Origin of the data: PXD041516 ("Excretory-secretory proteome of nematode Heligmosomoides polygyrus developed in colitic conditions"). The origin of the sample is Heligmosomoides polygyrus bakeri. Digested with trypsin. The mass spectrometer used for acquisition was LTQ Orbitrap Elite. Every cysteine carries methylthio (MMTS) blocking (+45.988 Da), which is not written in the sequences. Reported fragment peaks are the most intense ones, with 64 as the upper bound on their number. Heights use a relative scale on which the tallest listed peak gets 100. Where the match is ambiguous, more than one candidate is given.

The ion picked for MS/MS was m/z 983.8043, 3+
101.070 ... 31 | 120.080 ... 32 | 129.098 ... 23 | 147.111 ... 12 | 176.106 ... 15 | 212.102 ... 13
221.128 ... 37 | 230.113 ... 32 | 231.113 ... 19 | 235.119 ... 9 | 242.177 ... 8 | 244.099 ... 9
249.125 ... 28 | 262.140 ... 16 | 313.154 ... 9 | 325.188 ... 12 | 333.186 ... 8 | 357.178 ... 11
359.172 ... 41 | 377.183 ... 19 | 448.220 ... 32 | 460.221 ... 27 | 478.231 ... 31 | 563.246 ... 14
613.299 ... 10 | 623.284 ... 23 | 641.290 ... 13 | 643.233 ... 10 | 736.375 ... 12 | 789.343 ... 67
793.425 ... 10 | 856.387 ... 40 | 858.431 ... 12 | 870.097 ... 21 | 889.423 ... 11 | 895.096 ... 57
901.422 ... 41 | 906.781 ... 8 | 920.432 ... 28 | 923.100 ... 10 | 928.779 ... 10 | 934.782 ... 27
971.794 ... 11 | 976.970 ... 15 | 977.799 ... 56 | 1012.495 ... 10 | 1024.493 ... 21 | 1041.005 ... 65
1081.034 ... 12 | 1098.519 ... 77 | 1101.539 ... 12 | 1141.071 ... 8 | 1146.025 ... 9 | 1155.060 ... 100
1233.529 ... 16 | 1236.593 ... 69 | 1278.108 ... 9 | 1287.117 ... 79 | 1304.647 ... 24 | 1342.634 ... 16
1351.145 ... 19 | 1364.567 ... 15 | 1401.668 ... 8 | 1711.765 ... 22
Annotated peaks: 101.070 = immonium Q, 120.080 = immonium F, 147.111 = y1, 212.102 = internal-TQ-H2O, 221.128 = a2, 230.113 = internal-TQ, 231.113 = b2-H2O, 235.119 = internal-PH, 249.125 = b2, 262.140 = y2, 357.178 = internal-LDGA, 359.172 = b3-H2O, 377.183 = b3, 448.220 = y3, 460.221 = b4-H2O, 478.231 = b4, 563.246 = y4, 613.299 = a5, 623.284 = b5-H2O, 641.290 = b5, 643.233 = internal-PEDWD, 789.343 = y6, 793.425 = b14++, 856.387 = y14++, 920.432 = y15++, 934.782 = y24+++, 976.970 = y16++, 977.799 = prec-H2O+++, 1012.495 = y17++, 1024.493 = b18++, 1041.005 = y18++, 1081.034 = b19++, 1098.519 = y19++, 1155.060 = y20++, 1233.529 = y10, 1236.593 = y21++, 1278.108 = y22-H2O++, 1287.117 = y22++, 1342.634 = y23-NH3++, 1351.145 = y23++, 1364.567 = y11, 1401.668 = y24++, 1711.765 = y14
Top candidate: FTQTYLDGALKPHLMSEDIPEDWDK
Certainty: almost certain, 99%
Could also be: none close
Modifications: none
Molecular formula: C133H197N31O43S
Calculated mass: 2948.3902 Da
Precursor error: +0.3 ppm
Explained intensity: 79%
Bond coverage: 19 of 24
Species: Heligmosomoides polygyrus
Observed mass: 2948.391 Da